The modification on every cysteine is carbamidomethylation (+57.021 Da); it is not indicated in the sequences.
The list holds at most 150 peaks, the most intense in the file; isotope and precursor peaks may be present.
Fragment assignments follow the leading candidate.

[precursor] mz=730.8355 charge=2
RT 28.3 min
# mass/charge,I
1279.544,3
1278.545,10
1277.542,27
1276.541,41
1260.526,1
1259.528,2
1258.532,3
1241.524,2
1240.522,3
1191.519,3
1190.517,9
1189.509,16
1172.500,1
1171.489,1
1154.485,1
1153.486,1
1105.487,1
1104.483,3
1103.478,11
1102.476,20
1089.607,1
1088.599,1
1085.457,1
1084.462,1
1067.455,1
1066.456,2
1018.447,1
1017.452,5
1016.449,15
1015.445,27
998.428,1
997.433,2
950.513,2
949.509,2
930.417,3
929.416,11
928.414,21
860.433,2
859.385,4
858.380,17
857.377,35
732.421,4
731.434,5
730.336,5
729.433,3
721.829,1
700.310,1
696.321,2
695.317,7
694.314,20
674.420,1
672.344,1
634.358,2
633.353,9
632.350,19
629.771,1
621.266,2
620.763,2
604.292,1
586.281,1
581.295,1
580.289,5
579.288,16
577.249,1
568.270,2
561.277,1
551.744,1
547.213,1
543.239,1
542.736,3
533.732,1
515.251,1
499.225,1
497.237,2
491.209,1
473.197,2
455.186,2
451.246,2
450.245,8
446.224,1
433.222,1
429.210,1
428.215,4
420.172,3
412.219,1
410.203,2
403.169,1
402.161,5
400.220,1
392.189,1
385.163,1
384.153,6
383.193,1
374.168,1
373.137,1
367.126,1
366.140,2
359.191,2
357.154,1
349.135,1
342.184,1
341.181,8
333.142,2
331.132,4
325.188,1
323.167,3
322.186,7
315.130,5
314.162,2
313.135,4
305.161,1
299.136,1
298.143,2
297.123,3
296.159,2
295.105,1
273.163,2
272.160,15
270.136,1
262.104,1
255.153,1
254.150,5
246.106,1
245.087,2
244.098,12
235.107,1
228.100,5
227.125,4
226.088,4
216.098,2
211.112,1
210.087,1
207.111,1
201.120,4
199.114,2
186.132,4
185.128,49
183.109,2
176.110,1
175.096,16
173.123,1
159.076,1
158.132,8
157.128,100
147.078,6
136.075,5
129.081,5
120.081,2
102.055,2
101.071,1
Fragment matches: y2 = 322.186 | y3 = 450.245 | y4 = 579.288 | y5 = 694.314 | y6 = 857.377 | y7 = 928.414 | y8 = 1015.445 | y9 = 1102.476 | y9^2+ = 551.744 | y10 = 1189.509 | y11 = 1276.541 | b2 = 185.128 | b3 = 272.160 | b4 = 359.191 | b5 = 446.224 | b7 = 604.292 | y2-NH3 = 305.161 | y3-NH3 = 433.222 | y4-H2O = 561.277 | y8-H2O = 997.433 | y8-H2O^2+ = 499.225 | y9-H2O = 1084.462 | y9-H2O^2+ = 542.736 | y10-H2O = 1171.489 | y11-H2O = 1258.532 | y11-H2O^2+ = 629.771 | b3-H2O = 254.150 | b4-H2O = 341.181 | b5-H2O = 428.215 | b7-H2O = 586.281 | precursor-H2O^2+ = 721.829 | int SA = 159.076 | int AY-CO = 207.111 | int AY = 235.107 | int SSA = 246.106 | int SSS = 262.104 | int SSSA = 333.142 | int SSSS = 349.135 | int DEQ = 373.137 | imm Q = 101.071 | imm E = 102.055 | imm F = 120.081 | imm Y = 136.075 | b2 iso1 = 186.132 | b3-H2O iso1 = 255.153 | b3 iso1 = 273.163 | b4-H2O iso1 = 342.184 | y3 iso1 = 451.246 | y9-H2O^2+ iso1 = 543.239 | y4 iso1 = 580.289 | y4 iso2 = 581.295 | y5 iso1 = 695.317 | y5 iso2 = 696.321 | y6 iso1 = 858.380 | y6 iso2 = 859.385 | y7 iso1 = 929.416 | y7 iso2 = 930.417 | y8-H2O iso1 = 998.428 | y8 iso1 = 1016.449 | y8 iso2 = 1017.452 | y8 iso3 = 1018.447 | y9-H2O iso1 = 1085.457 | y9 iso1 = 1103.478 | y9 iso2 = 1104.483 | y9 iso3 = 1105.487 | y10-H2O iso1 = 1172.500 | y10 iso1 = 1190.517 | y10 iso2 = 1191.519 | y11-H2O iso1 = 1259.528 | y11-H2O iso2 = 1260.526 | y11 iso1 = 1277.542 | y11 iso2 = 1278.545 | y11 iso3 = 1279.544
Best match: AISSSSAYDEQFR (prob. 99%)
Bonds covered: 10 of 12
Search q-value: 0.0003

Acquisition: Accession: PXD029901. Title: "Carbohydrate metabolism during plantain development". The sample was sourced from Musa AAB Group. Fruit pulp proteomes of two plantain banana cultivars were followed from bunch emergence to maturity to study starch and sugar synthesis and breakdown. Five plants per cultivar were sampled repeatedly, one fruit per plant, at successive weeks after bunch emergence (6 to 12 weeks analysed by proteomics), combined with metabolite quantification and flux modelling. Lyophilized fruit pulp; phenol extraction with ammonium acetate precipitation; 20 µg protein trypsin digested, C18 spin column cleanup; Ultimate 3000 UPLC with Q Exactive Orbitrap; label-free quantification in Progenesis with Mascot search. Protease for the digest: trypsin. The instrument in this experiment was Q Exactive.